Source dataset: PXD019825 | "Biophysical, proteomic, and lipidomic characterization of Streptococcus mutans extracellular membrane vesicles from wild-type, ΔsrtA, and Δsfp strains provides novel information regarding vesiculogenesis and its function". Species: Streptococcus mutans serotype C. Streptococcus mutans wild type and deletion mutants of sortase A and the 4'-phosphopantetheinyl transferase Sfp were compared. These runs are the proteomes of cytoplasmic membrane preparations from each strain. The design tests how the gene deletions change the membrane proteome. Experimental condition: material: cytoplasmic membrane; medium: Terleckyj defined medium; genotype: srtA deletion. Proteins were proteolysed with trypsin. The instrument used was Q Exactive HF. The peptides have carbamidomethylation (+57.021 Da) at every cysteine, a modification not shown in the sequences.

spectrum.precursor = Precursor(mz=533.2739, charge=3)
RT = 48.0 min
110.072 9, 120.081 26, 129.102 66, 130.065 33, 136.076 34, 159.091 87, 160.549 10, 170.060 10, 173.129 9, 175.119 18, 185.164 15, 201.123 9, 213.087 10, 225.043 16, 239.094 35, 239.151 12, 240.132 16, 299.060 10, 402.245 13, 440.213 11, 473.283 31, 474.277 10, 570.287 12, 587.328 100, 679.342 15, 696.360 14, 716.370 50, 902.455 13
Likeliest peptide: KQPDLNWENANLR
Probability: 99%
Lower-ranked matches: nothing close
Precursor mass error: -0.6 ppm; Intensity explained: 60%; Backbone bonds with an ion: 6 of 12; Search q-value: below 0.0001; Protein match: Glucan 1,6-alpha-glucosidase (dexB, Q99040)
Fragment annotation: 175.119: y1, 402.245: y3, 473.283: y4, 587.328: y5, 716.370: y6, 902.455: y7, 696.360: b6, 239.151: b2-H2O, 240.132: b2-NH3, 120.081: b2-H2O^2+, 679.342: b6-NH3, 213.087: internal PD, 440.213: internal PDLN, 159.091: imm(W)